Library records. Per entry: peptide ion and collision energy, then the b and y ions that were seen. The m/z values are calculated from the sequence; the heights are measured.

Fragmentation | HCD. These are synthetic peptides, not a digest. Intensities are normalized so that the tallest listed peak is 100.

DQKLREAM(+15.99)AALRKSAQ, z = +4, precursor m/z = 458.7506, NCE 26
147.076 22 y1
218.114 1 y2
244.093 13 b2
421.230 7 b7²⁺
422.754 3 y8²⁺
433.241 2 y4
449.910 8 y12³⁺
467.254 3 b12³⁺
487.605 37 y13³⁺
494.748 2 b8²⁺
496.271 2 y9²⁺
530.303 100 y14³⁺
562.642 29 b15³⁺
572.989 6 y15³⁺
596.311 3 y11²⁺

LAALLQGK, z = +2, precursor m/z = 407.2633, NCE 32
147.113 10 y1
185.128 100 b2
204.134 30 y2
256.166 42 b3
279.684 2 y5²⁺
332.193 47 y3
369.250 11 b4
445.277 60 y4
482.334 1 b5
558.361 32 y5
629.398 99 y6
700.435 59 y7

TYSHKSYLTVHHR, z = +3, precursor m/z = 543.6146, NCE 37
175.119 81 y1
225.122 41 y3²⁺
265.118 21 b2
312.178 57 y2
449.237 100 y3
548.305 52 y4
649.353 85 y5
762.437 30 y6
925.500 28 y7
1012.532 55 y8
1140.627 30 y9

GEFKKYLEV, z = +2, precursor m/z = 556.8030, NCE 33
118.086 53 y1
187.071 100 b2
247.129 22 y2
334.140 15 b3
360.213 7 y3
377.200 4 b6²⁺
390.237 7 y6²⁺
433.742 17 b7²⁺
462.235 14 b4
463.771 75 y7²⁺
498.263 29 b8²⁺
523.276 4 y4
528.292 6 y8²⁺
590.330 25 b5
651.371 57 y5
753.393 62 b6
779.466 55 y6
866.477 60 b7
926.535 42 y7
995.520 21 b8

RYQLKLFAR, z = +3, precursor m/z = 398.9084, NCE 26
175.119 8 y1
197.116 1 y3²⁺
224.619 3 b3²⁺
246.156 9 y2
253.658 7 y4²⁺
317.705 6 y5²⁺
320.172 6 b2
345.208 3 b5²⁺
374.247 2 y6²⁺
393.224 82 y3
401.750 28 b6²⁺
448.230 33 b3
475.285 2 b7²⁺
506.309 100 y4
510.803 1 b8²⁺
519.808 3 y8²⁺
561.314 60 b4
634.404 16 y5
689.409 23 b5
747.488 2 y6
802.493 1 b6
875.546 1 y7

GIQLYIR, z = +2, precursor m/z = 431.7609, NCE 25
171.113 38 b2
175.119 20 y1
288.203 15 y2
299.171 25 b3
346.708 8 y5²⁺
451.266 45 y3
564.350 68 y4
692.409 100 y5

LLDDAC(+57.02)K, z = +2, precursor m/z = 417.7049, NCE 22
147.113 3 y1
227.175 26 b2
307.143 1 y2
342.202 2 b3
361.163 2 y6²⁺
378.181 4 y3
457.229 1 b4
493.208 7 y4
608.234 100 y5
721.319 31 y6

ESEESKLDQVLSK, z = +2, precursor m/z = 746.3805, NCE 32
147.113 27 y1
217.082 14 b2
234.145 100 y2
346.124 18 b3
347.229 48 y3
446.297 13 y4
465.785 3 y8²⁺
475.167 8 b4
509.301 12 y9²⁺
523.735 8 b9²⁺
562.199 5 b5
573.270 6 b10²⁺
573.822 9 y10²⁺
574.356 22 y5
638.343 19 y11²⁺
681.859 30 y12²⁺
689.383 31 y6
690.294 4 b6
802.467 53 y7
803.378 6 b7
918.405 15 b8
930.562 25 y8
1017.594 42 y9
1046.464 17 b9
1145.532 15 b10
1146.636 17 y10
1258.616 9 b11
1275.679 6 y11
1345.648 4 b12

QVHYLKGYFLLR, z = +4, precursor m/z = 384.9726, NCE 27
144.605 1 y2²⁺
175.119 38 y1
201.147 3 y3²⁺
274.681 2 y4²⁺
288.203 100 y2
365.193 5 b3
384.724 2 y6²⁺
401.287 58 y3
437.252 12 y10³⁺
448.771 6 y7²⁺
470.275 2 y11³⁺
495.264 1 b8²⁺
505.313 2 y8²⁺
528.257 1 b4
548.355 22 y4
586.845 7 y9²⁺
641.341 6 b5
655.374 2 y10²⁺
711.419 4 y5
768.440 18 y6
769.436 7 b6
896.535 3 y7

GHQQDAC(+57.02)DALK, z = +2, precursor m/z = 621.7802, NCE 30
147.113 25 y1
195.088 100 b2
260.197 12 y2
323.146 28 b3
331.234 13 y3
446.261 5 y4
451.205 7 b4
456.667 4 b8²⁺
492.185 5 b9²⁺
566.232 8 b5
593.269 19 y10²⁺
606.292 8 y5
637.269 6 b6
677.329 16 y6
792.356 18 y7
912.326 8 b8
920.414 24 y8
983.364 17 b9
1048.473 40 y9
1096.448 9 b10